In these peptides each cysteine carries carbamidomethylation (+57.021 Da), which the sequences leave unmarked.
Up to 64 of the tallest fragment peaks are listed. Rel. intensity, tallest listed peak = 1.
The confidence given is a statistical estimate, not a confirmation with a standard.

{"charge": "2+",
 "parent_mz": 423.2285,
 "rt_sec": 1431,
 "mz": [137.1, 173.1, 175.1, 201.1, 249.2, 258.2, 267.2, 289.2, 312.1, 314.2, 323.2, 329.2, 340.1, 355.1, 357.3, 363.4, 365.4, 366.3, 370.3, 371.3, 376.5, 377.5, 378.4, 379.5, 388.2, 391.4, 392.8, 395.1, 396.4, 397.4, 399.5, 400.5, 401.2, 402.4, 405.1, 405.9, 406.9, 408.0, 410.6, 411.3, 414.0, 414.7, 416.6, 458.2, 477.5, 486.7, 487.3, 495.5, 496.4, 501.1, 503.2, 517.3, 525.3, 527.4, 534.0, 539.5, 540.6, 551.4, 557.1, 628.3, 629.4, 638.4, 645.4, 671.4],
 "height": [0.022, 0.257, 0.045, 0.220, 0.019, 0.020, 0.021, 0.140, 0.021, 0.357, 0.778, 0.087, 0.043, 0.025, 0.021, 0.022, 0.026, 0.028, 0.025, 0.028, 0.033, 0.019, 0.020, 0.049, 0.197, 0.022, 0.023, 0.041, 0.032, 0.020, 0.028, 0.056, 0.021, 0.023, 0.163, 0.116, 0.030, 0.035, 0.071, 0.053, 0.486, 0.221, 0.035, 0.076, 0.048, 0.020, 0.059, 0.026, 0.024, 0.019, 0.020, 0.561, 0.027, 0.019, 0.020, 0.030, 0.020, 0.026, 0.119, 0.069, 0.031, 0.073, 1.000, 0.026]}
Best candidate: SLQEVNR (prob. 0.50) / SIQEVNR (prob. 0.50)
The I/L forms fit the peaks equally well.
Neutral mass: 844.442 Da
Fragment matches (first sequence): 645.4 y5, 323.2 y5^2, 517.3 y4, 414.0 parent-18^2, 314.2 y5-18^2, 173.1 a2, 201.1 b2, 388.2 y3, 289.2 y2, 329.2 b3, 458.2 b4, 628.3 y5-17, 175.1 y1, 629.4 y5-17+i, 671.4 b6, 312.1 b3-17

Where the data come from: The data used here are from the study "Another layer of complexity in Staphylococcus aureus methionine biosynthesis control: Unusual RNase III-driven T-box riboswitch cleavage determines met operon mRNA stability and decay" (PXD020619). The sample was taken from Staphylococcus aureus subsp. aureus str. Newman. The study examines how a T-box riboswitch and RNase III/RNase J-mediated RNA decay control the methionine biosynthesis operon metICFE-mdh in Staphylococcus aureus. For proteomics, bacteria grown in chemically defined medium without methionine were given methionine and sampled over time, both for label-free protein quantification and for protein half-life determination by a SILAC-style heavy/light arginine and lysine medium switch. Enzymatic digestion was performed using trypsin. Ions fragmented via CID. Expect fragment mass errors of up to 0.5 m/z.